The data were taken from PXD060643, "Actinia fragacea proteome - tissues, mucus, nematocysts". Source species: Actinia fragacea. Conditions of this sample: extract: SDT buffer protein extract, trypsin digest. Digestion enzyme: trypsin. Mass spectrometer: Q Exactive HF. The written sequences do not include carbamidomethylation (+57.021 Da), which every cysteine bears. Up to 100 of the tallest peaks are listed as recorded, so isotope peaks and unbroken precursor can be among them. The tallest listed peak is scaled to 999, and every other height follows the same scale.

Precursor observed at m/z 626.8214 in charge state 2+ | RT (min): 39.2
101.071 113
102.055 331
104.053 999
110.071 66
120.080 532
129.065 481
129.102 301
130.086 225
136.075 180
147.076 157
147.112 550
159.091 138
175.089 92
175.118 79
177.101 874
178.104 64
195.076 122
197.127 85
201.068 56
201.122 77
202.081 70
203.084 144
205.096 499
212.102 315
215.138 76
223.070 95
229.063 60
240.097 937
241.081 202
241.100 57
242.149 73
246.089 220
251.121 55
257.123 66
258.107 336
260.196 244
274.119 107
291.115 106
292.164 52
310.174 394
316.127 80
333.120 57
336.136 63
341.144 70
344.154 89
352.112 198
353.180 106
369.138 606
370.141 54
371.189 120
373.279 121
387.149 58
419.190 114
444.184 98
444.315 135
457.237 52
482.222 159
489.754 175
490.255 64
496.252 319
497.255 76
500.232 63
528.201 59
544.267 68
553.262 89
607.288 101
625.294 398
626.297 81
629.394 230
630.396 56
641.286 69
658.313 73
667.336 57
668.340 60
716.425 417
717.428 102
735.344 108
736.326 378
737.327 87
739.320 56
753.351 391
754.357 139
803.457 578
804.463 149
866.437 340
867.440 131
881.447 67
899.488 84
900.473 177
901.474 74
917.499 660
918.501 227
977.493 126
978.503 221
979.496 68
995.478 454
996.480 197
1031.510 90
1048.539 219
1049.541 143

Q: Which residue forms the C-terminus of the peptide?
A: Q (glutamine).

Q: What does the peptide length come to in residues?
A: 12 amino acid residues.

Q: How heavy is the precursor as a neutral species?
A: 1251.628 Da, where the mass equals 2 times (m/z − 1.00728).

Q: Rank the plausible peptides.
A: GFMNSSGKAILQ
Confidence: confident

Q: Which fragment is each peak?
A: 147.08 -> y1, 629.39 -> y6, 716.43 -> y7, 803.46 -> y8, 917.50 -> y9, 1048.54 -> y10, 205.10 -> b2, 336.14 -> b3, 129.07 -> y1-H2O, 242.15 -> y2-H2O, 899.49 -> y9-H2O, 900.47 -> y9-NH3, 1031.51 -> y10-NH3, 177.10 -> a2, 333.12 -> MNS internal, 101.07 -> immonium Q, 104.05 -> immonium M, 120.08 -> immonium F, 178.10 -> a2+i, 630.40 -> y6+i, 717.43 -> y7+i, 804.46 -> y8+i, 901.47 -> y9-NH3+i, 918.50 -> y9+i, 1049.54 -> y10+i

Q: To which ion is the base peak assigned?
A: What appears at m/z 104.053 is immonium M, namely the immonium ion of methionine.